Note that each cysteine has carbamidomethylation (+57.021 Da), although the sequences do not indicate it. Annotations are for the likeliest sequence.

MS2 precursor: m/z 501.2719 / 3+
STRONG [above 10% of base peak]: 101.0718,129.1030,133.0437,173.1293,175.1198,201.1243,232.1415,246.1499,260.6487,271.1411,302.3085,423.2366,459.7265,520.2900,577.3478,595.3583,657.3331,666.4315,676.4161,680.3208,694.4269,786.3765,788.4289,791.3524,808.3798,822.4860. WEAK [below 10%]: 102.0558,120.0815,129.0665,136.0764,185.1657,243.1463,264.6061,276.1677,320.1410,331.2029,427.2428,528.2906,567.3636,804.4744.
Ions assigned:
  175.12 y1 +R
  276.17 y2 +T
  423.24 y3 +F
  520.29 y4 +P
  260.65 y4 2+
  680.32 y5 +C
  808.38 y6 +Q
  595.36 b5
  694.43 b6 +V
  822.49 b7 +Q
  791.35 y6-NH3
  577.35 b5-H2O
  676.42 b6-H2O
  804.47 b7-H2O
  102.06 a1
  201.12 a2
  567.36 a5
  666.43 a6
  101.07 Q immonium
  120.08 F immonium
  133.04 C(cam) immonium
Sequence: EVRPLVQCPFTR (confidence 99%)
Formula: C66H108N20O18S
Monoisotopic mass: 1500.7871 Da
Precursor mass error: +4.5 ppm
Bonds covered: 7 of 11
Protein match: Ectonucleotide pyrophosphatase/phosphodiesterase family member 1 (ENPP1, F1MNS5)
Protein's organism: Bos taurus
Precursor neutral mass: 1500.794 Da
Residues the ladder does not order: E1-L5

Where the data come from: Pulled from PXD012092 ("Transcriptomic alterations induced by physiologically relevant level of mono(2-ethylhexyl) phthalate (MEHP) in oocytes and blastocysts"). The analysed material came from Bos taurus. Sample conditions: material: in vitro matured oocytes (pool of 200). Proteins were subjected to digestion with trypsin. Instrument used: Q Exactive.